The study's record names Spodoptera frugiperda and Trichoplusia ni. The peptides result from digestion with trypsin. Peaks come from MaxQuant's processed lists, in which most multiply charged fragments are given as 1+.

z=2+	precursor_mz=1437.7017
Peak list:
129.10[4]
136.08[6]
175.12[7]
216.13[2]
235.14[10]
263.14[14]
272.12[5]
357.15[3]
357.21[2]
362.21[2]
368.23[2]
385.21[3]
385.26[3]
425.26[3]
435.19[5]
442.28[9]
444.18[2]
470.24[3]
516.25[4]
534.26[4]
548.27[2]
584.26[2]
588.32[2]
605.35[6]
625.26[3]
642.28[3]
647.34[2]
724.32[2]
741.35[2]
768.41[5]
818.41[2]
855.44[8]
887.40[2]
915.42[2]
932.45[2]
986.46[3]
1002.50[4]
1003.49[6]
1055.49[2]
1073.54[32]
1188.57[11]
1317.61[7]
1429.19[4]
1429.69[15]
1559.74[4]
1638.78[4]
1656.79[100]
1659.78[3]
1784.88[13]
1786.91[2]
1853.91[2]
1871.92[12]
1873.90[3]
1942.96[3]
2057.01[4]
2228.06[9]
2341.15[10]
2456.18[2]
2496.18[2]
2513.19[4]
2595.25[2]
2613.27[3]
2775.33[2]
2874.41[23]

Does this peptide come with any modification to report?
The answer is no.

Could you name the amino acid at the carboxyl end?
R = arginine.

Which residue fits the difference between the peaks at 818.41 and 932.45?
The gap equals 114.04 and corresponds to asparagine (N), which has a residue mass of 114.04.

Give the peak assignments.
y14 (1656.79); y9 (1073.54); p (2874.41); b2 (263.14); y15 (1784.88); y16 (1871.92); y10 (1188.57); y21 (2341.15); a2 (235.14); y4 (442.28); y20 (2228.06); y7 (855.44); y11 (1317.61); y1 (175.12); y5 (605.35); b10 (1003.49); imm Y (136.08); y6 (768.41); int YVGD (435.19); int VGD (272.12); y14-H2O (1638.78); y8 (1002.50); p-NH3²⁺ (1429.19); b5 (534.26); y23 (2513.19); y13 (1559.74); y18 (2057.01); b5-H2O (516.25); y17 (1942.96); int GNNA (357.15); b10-NH3 (986.46); y3 (385.26); int VGDL (385.21); int PELED (584.26); y3-NH3 (368.23); b8 (818.41); int SK (216.13); b9-NH3 (915.42); b3 (362.21); y16-H2O (1853.91); y25 (2775.33); b9 (932.45); y23-NH3 (2496.18); b6 (647.34); y5-NH3 (588.32); y24-NH3 (2595.25); y22 (2456.18)

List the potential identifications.
VYVGDLGNNASKPELEDAFSYYGPLR 0.99

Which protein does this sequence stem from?
Serine/arginine-rich splicing factor 7 isoform X1 (LOC118265454, A0A9R0CZ01, Spodoptera frugiperda), residues 9 to 34.

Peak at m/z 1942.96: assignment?
m/z 1942.96 is assigned as y17, that is, the last 17 residues (ASKPELEDAFSYYGPLR), charge 1+.

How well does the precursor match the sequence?
Computed m/z 1437.7009, giving +0.6 ppm error.